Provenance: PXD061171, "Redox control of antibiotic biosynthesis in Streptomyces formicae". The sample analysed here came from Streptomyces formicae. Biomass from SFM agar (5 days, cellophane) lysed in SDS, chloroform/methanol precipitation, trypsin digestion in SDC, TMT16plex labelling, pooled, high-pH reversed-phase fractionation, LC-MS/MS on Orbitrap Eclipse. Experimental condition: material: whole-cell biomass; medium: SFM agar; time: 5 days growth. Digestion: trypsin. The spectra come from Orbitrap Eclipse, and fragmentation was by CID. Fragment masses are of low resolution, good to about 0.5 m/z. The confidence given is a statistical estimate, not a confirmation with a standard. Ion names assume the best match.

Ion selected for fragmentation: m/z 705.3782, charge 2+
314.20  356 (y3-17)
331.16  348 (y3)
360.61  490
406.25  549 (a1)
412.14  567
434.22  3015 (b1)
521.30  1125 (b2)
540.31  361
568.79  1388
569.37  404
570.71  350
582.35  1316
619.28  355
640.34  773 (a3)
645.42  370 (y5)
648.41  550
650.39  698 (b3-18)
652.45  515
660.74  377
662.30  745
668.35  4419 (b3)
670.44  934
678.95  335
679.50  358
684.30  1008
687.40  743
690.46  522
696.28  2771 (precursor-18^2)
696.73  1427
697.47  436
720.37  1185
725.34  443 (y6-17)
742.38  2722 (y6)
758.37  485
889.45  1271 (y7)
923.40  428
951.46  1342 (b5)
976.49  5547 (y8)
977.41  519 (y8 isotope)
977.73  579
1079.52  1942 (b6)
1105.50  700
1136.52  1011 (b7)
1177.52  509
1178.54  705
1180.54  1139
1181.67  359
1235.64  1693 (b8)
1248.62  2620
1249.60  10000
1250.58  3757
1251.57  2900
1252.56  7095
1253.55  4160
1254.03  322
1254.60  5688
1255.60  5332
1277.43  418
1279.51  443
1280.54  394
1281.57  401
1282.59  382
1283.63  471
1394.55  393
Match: [+304.2071]-ESFPWQGVR (confidence 99%)
Calculated monoisotopic mass: 1408.7424 Da
Explained intensity: 33%
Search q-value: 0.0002
Protein match: N-acetyltransferase domain-containing protein (KY5_5662, A0A291QFW7)
Protein's organism: Streptomyces formicae
Observed mass: 1408.742 Da
Order taken from the database: none